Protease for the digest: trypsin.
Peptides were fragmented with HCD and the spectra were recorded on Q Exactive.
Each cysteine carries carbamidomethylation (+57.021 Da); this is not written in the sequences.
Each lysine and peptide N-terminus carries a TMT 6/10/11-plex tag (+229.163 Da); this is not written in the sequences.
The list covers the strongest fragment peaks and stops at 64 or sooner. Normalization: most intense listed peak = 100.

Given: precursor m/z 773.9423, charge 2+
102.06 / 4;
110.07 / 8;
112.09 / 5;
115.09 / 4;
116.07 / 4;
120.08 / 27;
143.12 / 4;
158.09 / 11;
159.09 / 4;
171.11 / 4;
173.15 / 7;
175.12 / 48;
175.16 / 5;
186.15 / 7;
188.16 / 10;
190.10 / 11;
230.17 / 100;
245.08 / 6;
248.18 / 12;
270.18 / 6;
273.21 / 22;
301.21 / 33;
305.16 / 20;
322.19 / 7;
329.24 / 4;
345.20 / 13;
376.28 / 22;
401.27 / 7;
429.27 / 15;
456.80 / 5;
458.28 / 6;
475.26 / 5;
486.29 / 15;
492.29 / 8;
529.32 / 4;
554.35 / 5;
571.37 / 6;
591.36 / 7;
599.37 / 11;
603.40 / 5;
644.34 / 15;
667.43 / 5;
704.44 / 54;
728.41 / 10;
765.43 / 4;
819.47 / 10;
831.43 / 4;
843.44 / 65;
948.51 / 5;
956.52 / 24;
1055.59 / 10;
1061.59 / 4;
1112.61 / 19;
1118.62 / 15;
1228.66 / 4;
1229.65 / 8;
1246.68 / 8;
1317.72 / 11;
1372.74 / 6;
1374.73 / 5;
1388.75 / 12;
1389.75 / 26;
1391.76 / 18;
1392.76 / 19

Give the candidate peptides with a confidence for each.
AQGLEDLVGIFR - 0.99

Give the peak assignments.
mz,ion
102.06,imm(E)
112.09,imm(R-NH3)
120.08,imm(F)
143.12,GL-CO internal
158.09,y1-NH3
171.11,GL internal
175.12,y1
230.17,intact tag
245.08,ED internal
270.18,LVG internal
273.21,a1
301.21,b1
305.16,y2-NH3
322.19,y2
401.27,a2
429.27,b2
475.26,y4-NH3
486.29,b3
492.29,y4
571.37,a4
591.36,y5
599.37,b4
704.44,y6
728.41,b5
765.43,prec-NH3^2+
819.47,y7
843.44,b6
948.51,y8
956.52,b7
1055.59,b8
1061.59,y9
1112.61,b9
1118.62,y10
1228.66,y11-H2O
1229.65,y11-NH3
1246.68,y11

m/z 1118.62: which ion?
The peak at m/z 1118.62 is assigned to y10, which represents the last 10 residues (GLEDLVGIFR), charge 1+.